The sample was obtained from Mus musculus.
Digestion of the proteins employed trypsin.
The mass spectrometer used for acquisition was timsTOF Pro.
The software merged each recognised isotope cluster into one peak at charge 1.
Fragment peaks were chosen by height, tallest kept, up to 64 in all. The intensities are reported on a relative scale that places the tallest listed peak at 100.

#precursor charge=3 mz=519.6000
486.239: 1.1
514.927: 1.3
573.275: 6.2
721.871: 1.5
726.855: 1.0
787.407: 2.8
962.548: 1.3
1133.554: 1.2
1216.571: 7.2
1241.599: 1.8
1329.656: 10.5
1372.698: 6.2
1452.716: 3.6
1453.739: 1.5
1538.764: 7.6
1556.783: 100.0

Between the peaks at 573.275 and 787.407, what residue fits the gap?
Difference 214.132, in line with lysine (K) with hydroxyisobutyrylation (residue mass 214.132).

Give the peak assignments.
486.239: y4 | 573.275: y5 +S | 787.407: y6 +K[hydroxyisobutyryl] | 1216.571: y9 +HEY | 1329.656: y10 +L | 721.871: y11 2+ +L | 1556.783: precursor

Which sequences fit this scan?
NLLHEYK[hydroxyisobutyryl]SSSHR
Confidence: 90%
Could also be: none in contention

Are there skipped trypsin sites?
Count: 0.